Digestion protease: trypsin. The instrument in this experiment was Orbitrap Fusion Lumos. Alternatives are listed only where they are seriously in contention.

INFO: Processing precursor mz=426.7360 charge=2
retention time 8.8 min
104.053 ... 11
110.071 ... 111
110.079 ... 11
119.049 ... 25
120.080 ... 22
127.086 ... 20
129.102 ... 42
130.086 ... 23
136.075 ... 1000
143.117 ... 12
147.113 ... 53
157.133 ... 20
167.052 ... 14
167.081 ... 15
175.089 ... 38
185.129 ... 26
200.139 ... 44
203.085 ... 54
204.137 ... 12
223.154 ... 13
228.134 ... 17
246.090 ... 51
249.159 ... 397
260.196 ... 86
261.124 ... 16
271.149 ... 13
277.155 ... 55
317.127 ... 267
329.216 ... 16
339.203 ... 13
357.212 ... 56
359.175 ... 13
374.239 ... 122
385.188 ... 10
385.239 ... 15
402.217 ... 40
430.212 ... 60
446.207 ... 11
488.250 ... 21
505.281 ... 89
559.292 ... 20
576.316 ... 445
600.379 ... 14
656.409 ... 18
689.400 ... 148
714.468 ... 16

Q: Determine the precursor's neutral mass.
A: A neutral mass of 851.457 Da follows from (m/z − 1.00728) × 2.

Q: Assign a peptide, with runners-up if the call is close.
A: YLAMNLK [secure]

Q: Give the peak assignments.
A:
104.053 → imm(M)
129.102 → y1-H2O
130.086 → y1-NH3
136.075 → imm(Y)
147.113 → y1
157.133 → int. LA-CO
175.089 → int. AM-CO
185.129 → int. LA
200.139 → int. NL-CO
203.085 → int. AM
228.134 → int. NL
246.090 → int. MN
249.159 → a2
260.196 → y2
277.155 → b2
317.127 → int. AMN
357.212 → y3-NH3
359.175 → int. MNL
374.239 → y3
430.212 → int. LAMN
488.250 → y4-NH3
505.281 → y4
559.292 → y5-NH3
576.316 → y5
689.400 → y6

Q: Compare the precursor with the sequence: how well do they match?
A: The mass error is -0.1 ppm, as the calculated m/z is 426.7360.

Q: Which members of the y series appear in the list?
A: y1, y2, y3, y4, y5 and y6.